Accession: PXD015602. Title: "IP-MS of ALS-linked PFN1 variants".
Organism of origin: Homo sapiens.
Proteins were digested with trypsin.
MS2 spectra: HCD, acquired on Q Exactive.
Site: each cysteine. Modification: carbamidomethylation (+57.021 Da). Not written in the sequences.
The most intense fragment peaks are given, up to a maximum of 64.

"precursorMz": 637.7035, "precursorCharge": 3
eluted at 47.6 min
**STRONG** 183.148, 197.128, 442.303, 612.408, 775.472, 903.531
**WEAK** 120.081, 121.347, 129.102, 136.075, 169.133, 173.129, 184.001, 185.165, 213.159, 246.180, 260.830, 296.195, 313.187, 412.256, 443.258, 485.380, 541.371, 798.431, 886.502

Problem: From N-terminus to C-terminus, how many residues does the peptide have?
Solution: Peptide length = 18 residues.

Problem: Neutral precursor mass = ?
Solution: That works out to 1910.089 Da: (m/z − 1.00728) × 3.

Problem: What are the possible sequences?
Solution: {"VLQALGSEPIQYAVPVVK": "99%"}

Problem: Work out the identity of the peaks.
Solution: 129.10 y1-H2O, 136.08 imm. Y, 169.13 VP-CO internal, 173.13 y3++, 185.17 a2, 197.13 VP internal, 213.16 b2, 246.18 y2, 296.20 VPV internal, 313.19 LQA internal, 412.26 b4, 442.30 y4, 541.37 y5, 612.41 y6, 775.47 y7, 798.43 b8, 886.50 y8-NH3, 903.53 y8

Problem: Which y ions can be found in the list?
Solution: y2, y3, y4, y5, y6, y7 and y8.

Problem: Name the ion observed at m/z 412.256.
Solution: Peak at m/z 412.256, assigned b4: the first 4 residues (VLQA), charge 1+.

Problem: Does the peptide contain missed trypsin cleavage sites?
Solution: None.